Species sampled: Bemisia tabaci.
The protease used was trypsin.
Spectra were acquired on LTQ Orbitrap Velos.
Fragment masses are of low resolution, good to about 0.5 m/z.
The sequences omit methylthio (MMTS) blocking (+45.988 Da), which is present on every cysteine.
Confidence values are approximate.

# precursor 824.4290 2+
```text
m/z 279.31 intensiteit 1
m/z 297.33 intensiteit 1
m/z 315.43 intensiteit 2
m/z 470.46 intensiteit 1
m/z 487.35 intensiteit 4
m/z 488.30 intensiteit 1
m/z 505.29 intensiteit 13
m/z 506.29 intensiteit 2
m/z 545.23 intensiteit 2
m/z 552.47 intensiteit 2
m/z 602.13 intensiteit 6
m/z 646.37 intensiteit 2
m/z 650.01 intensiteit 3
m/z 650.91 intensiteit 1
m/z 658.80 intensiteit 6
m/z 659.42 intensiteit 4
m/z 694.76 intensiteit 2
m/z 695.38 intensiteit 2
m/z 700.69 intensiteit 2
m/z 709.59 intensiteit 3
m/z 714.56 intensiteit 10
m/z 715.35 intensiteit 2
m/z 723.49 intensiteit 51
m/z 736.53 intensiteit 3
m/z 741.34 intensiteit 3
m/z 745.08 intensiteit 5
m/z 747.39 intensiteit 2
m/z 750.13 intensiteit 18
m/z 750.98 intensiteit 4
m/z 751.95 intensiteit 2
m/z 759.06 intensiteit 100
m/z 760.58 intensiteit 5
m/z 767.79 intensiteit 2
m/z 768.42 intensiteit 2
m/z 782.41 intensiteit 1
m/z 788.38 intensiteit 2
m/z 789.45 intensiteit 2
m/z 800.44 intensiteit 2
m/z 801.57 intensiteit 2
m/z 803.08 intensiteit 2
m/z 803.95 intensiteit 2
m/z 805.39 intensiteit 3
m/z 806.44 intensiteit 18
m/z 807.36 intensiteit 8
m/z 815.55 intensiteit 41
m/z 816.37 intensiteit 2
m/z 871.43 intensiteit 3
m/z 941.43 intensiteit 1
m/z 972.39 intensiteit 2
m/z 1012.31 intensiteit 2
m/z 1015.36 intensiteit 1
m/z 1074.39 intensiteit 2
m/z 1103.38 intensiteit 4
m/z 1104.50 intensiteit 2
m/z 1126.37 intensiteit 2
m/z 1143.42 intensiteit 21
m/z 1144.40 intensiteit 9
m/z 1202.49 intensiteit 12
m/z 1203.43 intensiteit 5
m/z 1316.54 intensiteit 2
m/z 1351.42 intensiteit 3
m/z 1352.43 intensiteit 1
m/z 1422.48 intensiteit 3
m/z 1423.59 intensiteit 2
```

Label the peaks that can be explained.
| m/z | ion |
|---|---|
| 1143.42 | y11 |
| 1351.42 | y13 +AH |
| 1422.48 | y14 +A |
| 760.58 | y15^2 +P |
| 505.29 | b5 |
| 602.13 | b6 +P |
| 871.43 | b9 +PTA |
| 1103.38 | b11 +TM |
| 1202.49 | b12 +V |
| 658.80 | b13^2 +N |
| 723.49 | b14^2 +E |
| 759.06 | b15^2 +A |
| 714.56 | b14-H2O^2 or b14-NH3^2 |
| 750.13 | b15-H2O^2 or b15-NH3^2 |
| 815.55 | precursor-H2O^2 |
| 506.29 | b5 iso1 |
| 1104.50 | b11 iso1 |
| 1144.40 | y11 iso1 |
| 1203.43 | b12 iso1 |
| 1352.43 | y13 iso1 |
| 1423.59 | y14 iso1 |

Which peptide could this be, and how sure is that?
KPAAHPPTATMVNEAI
P(correct): 0.99

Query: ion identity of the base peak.
The ion b15^2 gives the peak at m/z 759.06; it corresponds to the first 15 residues (KPAAHPPTATMVNEA), charge 2+.

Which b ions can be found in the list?
b5, b6, b9, b11, b12, b13, b14 and b15.

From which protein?
H15 domain-containing protein (BEMITA_LOCUS108, A0AAI8UUU3), residues 26 to 41 (other genes whose proteins hold it: 1).

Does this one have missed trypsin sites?
No missed sites.